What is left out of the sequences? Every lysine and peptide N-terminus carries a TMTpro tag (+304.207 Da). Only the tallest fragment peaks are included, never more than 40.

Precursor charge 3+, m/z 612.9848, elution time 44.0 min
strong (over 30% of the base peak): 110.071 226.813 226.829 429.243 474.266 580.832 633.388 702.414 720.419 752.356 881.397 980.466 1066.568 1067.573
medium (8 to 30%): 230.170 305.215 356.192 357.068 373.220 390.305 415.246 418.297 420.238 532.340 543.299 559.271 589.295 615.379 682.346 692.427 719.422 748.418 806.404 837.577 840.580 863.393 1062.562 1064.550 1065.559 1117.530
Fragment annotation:
mz,ion
373.22,y3 +PTR
474.27,y4 +T
589.30,y5 +D
752.36,y6 +Y
881.40,y7 +E
980.47,y8 +V
1117.53,y9 +H
559.27,y9²⁺
418.30,b1 +I
532.34,b2 +N
633.39,b3 +T
720.42,b4 +S
429.24,b5²⁺ +H
543.30,b7²⁺ +VE
682.35,b9²⁺ +YD
356.19,y3-NH3
863.39,y7-H2O
615.38,b3-H2O
702.41,b4-H2O
420.24,b5-H2O²⁺
1067.57,b7-H2O
390.31,a1
692.43,a4
110.07,Imm-H
305.22,intact tag
Rank 1: INTSHVEYDTPTR
Match confidence: 99%
Could also be: none
Mods: only the fixed ones | Molecular formula: C73[13C]7H126N20[15N]2O27 | Calculated monoisotopic mass: 1835.9338 Da | Precursor mass error: -0.7 ppm | Bond coverage: 10 of 12 | Measured neutral mass: 1835.933 Da | Cleavage: one end was not made by the enzyme | Order taken from the database: P11-R13

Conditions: Digestion enzyme: trypsin. Analysis was carried out on Orbitrap Fusion Lumos.